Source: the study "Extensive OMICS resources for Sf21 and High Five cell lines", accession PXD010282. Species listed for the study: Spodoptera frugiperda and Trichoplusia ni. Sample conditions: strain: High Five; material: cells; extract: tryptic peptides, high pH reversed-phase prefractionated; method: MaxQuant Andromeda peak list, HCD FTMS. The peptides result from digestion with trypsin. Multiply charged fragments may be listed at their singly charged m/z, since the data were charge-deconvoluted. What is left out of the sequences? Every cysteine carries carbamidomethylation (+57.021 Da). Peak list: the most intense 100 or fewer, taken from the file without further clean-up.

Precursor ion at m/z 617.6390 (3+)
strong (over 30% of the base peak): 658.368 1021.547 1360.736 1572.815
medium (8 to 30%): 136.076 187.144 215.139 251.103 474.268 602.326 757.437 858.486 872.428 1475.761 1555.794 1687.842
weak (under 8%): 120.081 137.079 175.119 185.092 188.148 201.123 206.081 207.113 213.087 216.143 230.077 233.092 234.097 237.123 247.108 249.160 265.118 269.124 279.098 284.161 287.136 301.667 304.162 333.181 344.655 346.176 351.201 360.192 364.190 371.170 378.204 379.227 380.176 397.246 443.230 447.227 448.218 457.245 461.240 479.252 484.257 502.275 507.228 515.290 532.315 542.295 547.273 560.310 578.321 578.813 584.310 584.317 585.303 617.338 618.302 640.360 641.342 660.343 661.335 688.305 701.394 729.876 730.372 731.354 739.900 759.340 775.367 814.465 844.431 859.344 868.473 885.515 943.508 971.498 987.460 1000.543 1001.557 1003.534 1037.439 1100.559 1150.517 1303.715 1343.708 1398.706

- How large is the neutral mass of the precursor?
  Result 1849.895 Da; calc: (m/z − 1.00728) × 3.

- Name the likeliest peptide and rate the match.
  1. YDPN(+0.98)GFRDALVQGLER 95%

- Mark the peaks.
  175.12 y1 | 304.16 y2 | 474.27 y4 | 602.33 y5 | 301.67 y5^2 | 701.39 y6 | 351.20 y6^2 | 885.52 y8 | 1000.54 y9 | 1303.72 y11 | 1360.74 y12 | 1475.76 y13 | 1572.82 y14 | 1687.84 y15 | 844.43 y15^2 | 279.10 b2 | 1037.44 b9 | 1150.52 b10 | 287.14 y2-NH3 | 457.25 y4-NH3 | 584.32 y5-H2O | 585.30 y5-NH3 | 1343.71 y12-NH3 | 729.88 y13-NH3^2 | 1555.79 y14-NH3 | 251.10 a2 | 185.09 internal-DP-CO | 213.09 internal-DP | 688.31 internal-PN(+0.98)GFRD | 120.08 imm F | 136.08 imm Y | 137.08 imm Y M+1 | 730.37 y13-NH3^2 M+1

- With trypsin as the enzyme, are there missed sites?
  1, after R7.